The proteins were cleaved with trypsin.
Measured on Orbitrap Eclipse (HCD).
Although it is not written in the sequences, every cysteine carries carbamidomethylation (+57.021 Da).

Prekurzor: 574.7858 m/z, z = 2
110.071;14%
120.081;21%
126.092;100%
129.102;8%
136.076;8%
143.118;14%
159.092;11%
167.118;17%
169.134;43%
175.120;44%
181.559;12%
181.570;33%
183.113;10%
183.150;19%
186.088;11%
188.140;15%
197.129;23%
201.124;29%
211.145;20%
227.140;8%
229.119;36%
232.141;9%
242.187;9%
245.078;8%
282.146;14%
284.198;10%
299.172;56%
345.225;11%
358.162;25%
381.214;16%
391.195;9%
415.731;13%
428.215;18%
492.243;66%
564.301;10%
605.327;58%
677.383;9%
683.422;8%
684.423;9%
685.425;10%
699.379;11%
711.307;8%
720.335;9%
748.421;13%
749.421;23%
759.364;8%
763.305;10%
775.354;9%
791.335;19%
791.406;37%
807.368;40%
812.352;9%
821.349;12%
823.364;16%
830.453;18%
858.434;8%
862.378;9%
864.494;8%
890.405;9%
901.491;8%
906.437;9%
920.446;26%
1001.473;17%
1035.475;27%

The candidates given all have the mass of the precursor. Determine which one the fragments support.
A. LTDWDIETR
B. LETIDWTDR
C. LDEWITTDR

Choose C, LDEWITTDR.

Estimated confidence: 99%
Peaks accounted for: 159.092 imm W, 175.120 y1, 201.124 a2, 229.119 b2, 358.162 b3, 391.195 y3, 492.243 y4, 605.327 y5, 791.406 y6, 920.446 y7, 1035.475 y8